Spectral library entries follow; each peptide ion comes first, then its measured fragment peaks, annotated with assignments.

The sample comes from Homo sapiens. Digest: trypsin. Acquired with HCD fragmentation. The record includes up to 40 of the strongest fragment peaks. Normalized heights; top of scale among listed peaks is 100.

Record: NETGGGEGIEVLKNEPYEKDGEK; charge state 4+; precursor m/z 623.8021
129.1022 93 y1-H2O
130.0861 14 y1-NH3
131.0815 18 internal-TG-CO
143.1181 26
147.1132 24 y1
157.0608 16
159.0766 28 internal-TG
181.0610 18
187.0713 25 internal-GE
199.0714 35
216.0977 100 a2
226.0822 40 b2-H2O
226.1189 14
229.1183 17 internal-EV
240.1344 14
242.1873 20 internal-LK
244.0927 90 b2
300.1554 16 internal-EGI
301.1144 23 internal-GGGE
333.1768 41 y3
345.1405 15 b3
443.2250 14
448.2026 28 y4
483.2323 22 y8^2+
503.2765 15
576.2983 19 y5
668.8195 16 y11^2+
705.3395 17 y6
725.8629 18
824.3534 18
830.9075 15 y14-NH3^2+
839.4191 49 y14^2+
868.3986 14 y7
924.4755 23 y16^2+
965.4555 63 y8
1005.5460 26
1191.5150 13 y10-NH3
1208.5481 36 y10
1336.6337 23 y11
1449.6990 14
Probability correct: 0.99

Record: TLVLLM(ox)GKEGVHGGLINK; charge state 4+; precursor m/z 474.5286
101.0717 11
110.0720 15 imm(H)
120.0814 18
129.1029 28 y1-H2O
130.0868 4 y1-NH3
136.0762 26
143.1183 10
147.1133 9 y1
173.1292 19
175.1195 3
180.1024 11
185.1655 30 internal-LV-CO
187.1447 100 a2
193.0979 4
198.4526 18
198.4586 14
199.1813 8
213.1605 21 internal-LV
215.1398 23 b2
226.1194 4
244.1300 4 y2-NH3
244.1663 4 y4^2+
261.1564 17 y2
304.2508 6
323.9073 4
369.7171 9 y7^2+
452.5771 4 y13^3+
469.2737 8
490.6054 4
577.9681 8
601.3688 11 y6
604.8446 7 y12^2+
636.8509 3
646.3615 12 y13-CH4SO^2+
678.3616 12 y13^2+
702.9035 14 y14-CH4SO^2+
734.9033 7 y14^2+
738.4268 3 y7
747.3544 10
894.5186 4 y9
Probability correct: 0.99